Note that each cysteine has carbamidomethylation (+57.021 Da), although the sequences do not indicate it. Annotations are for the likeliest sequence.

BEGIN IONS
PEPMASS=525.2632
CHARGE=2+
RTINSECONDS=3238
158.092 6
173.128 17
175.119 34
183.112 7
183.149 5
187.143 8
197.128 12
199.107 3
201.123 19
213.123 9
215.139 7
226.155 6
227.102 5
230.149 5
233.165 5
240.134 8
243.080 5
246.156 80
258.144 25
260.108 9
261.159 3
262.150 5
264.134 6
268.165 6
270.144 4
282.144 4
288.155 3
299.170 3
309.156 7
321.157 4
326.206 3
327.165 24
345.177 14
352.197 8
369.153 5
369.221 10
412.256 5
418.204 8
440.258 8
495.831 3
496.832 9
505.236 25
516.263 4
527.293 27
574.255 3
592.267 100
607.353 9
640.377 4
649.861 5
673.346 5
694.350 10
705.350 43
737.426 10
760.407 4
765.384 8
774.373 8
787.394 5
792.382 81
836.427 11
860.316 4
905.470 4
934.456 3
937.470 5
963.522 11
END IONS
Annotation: y1-NH3 at 158.092 | int. LS-CO at 173.128 | y1 at 175.119 | int. LS-H2O at 183.112 | int. LS at 201.123 | a3 at 230.149 | b3-H2O at 240.134 | y2 at 246.156 | b3 at 258.144 | int. SLS-H2O at 270.144 | int. SLS at 288.155 | b4-H2O at 327.165 | b4 at 345.177 | y4 at 418.204 | y5 at 505.236 | prec-H2O++ at 516.263 | y6-H2O at 574.255 | y6 at 592.267 | y7 at 705.350 | y8-H2O at 774.373 | y8 at 792.382 | y9 at 905.470
Likeliest peptide: SGLSLSSGDAR
Reliability: firm, 99%
Not ruled out: none
Modifications: none
Formula: C41H72N14O18
Calculated monoisotopic mass: 1048.5149 Da
Precursor mass error: -2.9 ppm
Explained intensity: 65%
Cleavages seen: 8 of 10
Protein match: DUF1638 domain-containing protein (SPO2162, Q5LRG6)
Residues: 13-23
Taxon: Ruegeria pomeroyi
Order not shown by the fragments: S1-G2, G8-D9
Further peaks fit a co-eluting peptide: MQQPKPEPISAPPR, charge 3, m/z 525.95; its peaks: b2 at 260.108 | y3 at 369.221 | y4 at 440.258 | y5 at 527.293 | y6 at 640.377 | y7 at 737.426 | y9 at 963.522

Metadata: Organisms in this study: Alteromonas macleodii and Ruegeria pomeroyi DSS-3. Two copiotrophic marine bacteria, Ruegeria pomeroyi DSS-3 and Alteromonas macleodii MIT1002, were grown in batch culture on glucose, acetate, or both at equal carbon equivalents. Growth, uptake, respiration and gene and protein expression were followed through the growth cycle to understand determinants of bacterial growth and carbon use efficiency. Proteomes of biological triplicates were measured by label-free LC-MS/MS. Sample conditions: strain: DSS-3; material: cells; medium: acetate. The peptides come from proteins digested with trypsin. Note that the instrument was Orbitrap Fusion.